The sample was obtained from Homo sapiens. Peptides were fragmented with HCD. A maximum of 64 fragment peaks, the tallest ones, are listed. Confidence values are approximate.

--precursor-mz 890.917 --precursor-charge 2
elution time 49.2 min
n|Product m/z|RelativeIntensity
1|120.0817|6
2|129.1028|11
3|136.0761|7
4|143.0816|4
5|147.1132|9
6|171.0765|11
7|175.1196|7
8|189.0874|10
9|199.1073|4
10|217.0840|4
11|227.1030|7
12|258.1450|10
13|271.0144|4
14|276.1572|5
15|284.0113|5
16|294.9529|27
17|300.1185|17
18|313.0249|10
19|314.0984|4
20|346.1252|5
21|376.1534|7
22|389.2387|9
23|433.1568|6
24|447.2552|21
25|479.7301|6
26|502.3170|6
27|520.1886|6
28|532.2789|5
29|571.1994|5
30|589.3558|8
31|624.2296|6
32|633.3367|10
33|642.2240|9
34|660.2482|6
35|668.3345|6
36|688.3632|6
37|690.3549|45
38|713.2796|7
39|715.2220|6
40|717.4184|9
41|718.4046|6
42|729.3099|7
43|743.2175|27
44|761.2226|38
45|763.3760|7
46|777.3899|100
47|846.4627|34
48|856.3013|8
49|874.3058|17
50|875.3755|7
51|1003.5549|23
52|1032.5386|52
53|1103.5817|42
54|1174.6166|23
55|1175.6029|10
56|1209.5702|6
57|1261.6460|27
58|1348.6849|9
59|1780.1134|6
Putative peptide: STEDSSAAWEQSLLEK
Reliability: 0.99
Mods: none
Formula: C75H117N19O31
Explained intensity: 39%
Cleavages seen: 13 of 15
Neutral mass: 1779.819 Da
Explained peaks: y(1) (147.1132), y(2) (276.1572), y(3) (389.2387), y(4) (502.3170), y(5) (589.3558), y(6) (717.4184), y(7) (846.4627), y(8) (1032.5386), y(9) (1103.5817), y(10) (1174.6166), y(11) (1261.6460), y(12) (1348.6849), b(2) (189.0874), b(4) (433.1568), b(5) (520.1886), y(1)-18 (129.1028), y(2)-18 (258.1450), b(2)-18 (171.0765), b(3)-18 (300.1185), b(7)-18 (660.2482), internal TED (346.1252)